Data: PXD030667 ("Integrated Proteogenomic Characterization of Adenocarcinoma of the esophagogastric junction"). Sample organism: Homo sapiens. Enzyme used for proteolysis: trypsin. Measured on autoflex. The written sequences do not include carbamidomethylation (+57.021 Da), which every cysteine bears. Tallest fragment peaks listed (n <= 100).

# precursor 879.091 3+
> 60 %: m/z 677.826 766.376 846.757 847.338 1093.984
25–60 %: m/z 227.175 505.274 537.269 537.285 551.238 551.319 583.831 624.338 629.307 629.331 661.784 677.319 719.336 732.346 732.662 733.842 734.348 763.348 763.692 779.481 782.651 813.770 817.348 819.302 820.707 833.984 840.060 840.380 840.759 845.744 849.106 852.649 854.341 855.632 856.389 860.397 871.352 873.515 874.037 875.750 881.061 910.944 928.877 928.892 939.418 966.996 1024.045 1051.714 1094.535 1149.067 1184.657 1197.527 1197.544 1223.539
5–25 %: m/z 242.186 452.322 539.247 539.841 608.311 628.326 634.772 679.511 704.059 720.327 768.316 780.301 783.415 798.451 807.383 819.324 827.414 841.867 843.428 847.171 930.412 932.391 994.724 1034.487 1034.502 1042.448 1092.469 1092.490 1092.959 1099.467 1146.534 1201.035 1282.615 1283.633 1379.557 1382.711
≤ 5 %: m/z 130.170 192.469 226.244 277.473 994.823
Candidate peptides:
1. KIPIPETPPQT[Phospho]PPQVLDS[Phospho]PHQR | 0.85
Mods: phosphorylation on T11 and phosphorylation on S18
Chemical formula: C111H181N31O39P2
Bonds covered: 8 of 21
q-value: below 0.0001
From protein: Connector enhancer of kinase suppressor of ras 1 (CNKSR1, Q969H4)
Order not fixed by the main ion series: K1-I2, P3-I4, P5-T7, P8-Q10, P12-V15, D17-S18, P19-R22
Ions assigned: y4 at 537.285; y6 at 819.324; y7 at 932.391; y11++ at 677.319; y15++ at 928.892; y18++ at 1092.490; y20++ at 1197.544; b2 at 242.186; b4 at 452.322; b7 at 779.481; b10++ at 551.319; y11-H3PO4++ at 628.326; b11-H3PO4 at 1184.657; b15-H2O++ at 843.428; y11++ isotope at 677.826